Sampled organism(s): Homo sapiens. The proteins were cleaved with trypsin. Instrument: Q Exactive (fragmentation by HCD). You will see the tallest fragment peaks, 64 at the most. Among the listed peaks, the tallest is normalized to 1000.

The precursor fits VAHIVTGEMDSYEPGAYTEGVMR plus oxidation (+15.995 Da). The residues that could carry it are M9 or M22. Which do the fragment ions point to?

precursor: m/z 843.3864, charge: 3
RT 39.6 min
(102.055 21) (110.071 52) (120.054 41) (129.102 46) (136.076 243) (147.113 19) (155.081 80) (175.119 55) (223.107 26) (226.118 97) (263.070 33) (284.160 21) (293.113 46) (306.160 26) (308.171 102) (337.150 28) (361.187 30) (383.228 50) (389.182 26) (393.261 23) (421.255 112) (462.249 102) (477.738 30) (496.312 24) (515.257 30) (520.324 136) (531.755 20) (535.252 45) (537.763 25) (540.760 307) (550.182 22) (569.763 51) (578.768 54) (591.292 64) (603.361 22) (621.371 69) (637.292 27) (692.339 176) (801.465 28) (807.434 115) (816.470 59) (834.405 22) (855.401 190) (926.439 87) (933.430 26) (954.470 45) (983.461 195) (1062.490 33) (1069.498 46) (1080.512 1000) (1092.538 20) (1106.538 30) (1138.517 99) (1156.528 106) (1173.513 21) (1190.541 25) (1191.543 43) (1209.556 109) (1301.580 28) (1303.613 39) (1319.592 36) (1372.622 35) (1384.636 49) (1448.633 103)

The location is M9: VAHIVTGEM[Oxidation]DSYEPGAYTEGVMR. Checked against y10++ at 540.760, y9 at 983.461 and y10 at 1080.512: M9 fits, no fit for M22.

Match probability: 99%
Explained peaks:
  102.055 immonium E
  110.071 immonium H
  136.076 immonium Y
  155.081 internal-PG
  175.119 y1
  226.118 internal-PGA
  263.070 internal-M[Oxidation]D
  293.113 internal-YE
  306.160 y2
  308.171 b3
  389.182 internal-PGAY
  393.261 a4
  421.255 b4
  462.249 y4
  477.738 b9++
  520.324 b5
  531.755 y10-H2O++
  535.252 b10++
  540.760 y10++
  569.763 b11-H2O++
  578.768 b11++
  591.292 y5
  603.361 b6-H2O
  621.371 b6
  692.339 y6
  807.434 b8
  855.401 y7
  926.439 y8
  954.470 b9
  983.461 y9
  1069.498 b10
  1080.512 y10
  1092.538 b11-CH4SO
  1138.517 b11-H2O
  1156.528 b11
  1191.543 y11-H2O
  1209.556 y11
  1301.580 b12-H2O
  1319.592 b12
  1372.622 y12
  1384.636 b13-CH4SO
  1448.633 b13